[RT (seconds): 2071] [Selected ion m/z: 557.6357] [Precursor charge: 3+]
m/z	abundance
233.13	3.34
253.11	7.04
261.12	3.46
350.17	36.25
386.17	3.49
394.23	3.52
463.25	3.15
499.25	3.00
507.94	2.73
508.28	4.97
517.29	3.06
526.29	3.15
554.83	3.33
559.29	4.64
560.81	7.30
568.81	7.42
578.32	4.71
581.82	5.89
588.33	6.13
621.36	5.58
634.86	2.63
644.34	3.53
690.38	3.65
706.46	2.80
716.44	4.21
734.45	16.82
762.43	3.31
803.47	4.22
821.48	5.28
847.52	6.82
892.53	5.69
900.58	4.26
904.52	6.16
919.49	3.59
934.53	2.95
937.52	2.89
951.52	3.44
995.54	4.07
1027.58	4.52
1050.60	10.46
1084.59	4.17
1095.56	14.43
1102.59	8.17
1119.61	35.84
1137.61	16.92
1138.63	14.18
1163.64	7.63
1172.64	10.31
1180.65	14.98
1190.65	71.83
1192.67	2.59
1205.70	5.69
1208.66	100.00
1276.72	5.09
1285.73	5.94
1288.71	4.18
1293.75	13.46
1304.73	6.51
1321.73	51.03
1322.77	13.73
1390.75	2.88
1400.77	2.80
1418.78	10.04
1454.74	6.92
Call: EKIHLISTQSAIPYA
How sure: firm
Modified residues: none
Formula: C76H123N19O23
Theoretical neutral mass: 1669.9039 Da
Mass error: -11.1 ppm
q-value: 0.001
Protein: Fibrinogen gamma chain (FGG, P02679)
Protein's organism: Homo sapiens
Measured neutral mass: 1669.885 Da
Order taken from the database: E1-H4, T8-Q9, Y14-A15
What each peak is:
- 253.11: y2+
- 350.17: y3+
- 463.25: y4+
- 1163.64: y11+
- 508.28: b4+
- 621.36: b5+
- 734.45: b6+
- 821.48: b7+
- 1050.60: b9+
- 1137.61: b10+
- 1208.66: b11+
- 1321.73: b12+
- 1418.78: b13+
- 762.43: y14-H2O++
- 716.44: b6-H2O+
- 803.47: b7-H2O+
- 904.52: b8-H2O+
- 517.29: b9-NH3++
- 1119.61: b10-H2O+
- 560.81: b10-NH3++
- 1190.65: b11-H2O+
- 1304.73: b12-NH3+
- 1400.77: b13-H2O+
- 706.46: a6+
- 1180.65: a11+
- 1293.75: a12+
- 233.13: int PY-CO
- 261.12: int PY

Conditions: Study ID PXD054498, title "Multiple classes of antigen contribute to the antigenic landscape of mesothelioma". Taxonomy: Homo sapiens. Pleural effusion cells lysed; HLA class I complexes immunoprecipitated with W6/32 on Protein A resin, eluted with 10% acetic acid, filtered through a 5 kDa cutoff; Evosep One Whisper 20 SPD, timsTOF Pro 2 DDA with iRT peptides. Sample details: material: pleural effusion cells; clinical group: epithelioid malignant pleural mesothelioma; extract: HLA class I peptides (W6/32 immunoprecipitation). Protease: none. What were the spectra measured on? Bruker Daltonics timsTOF series.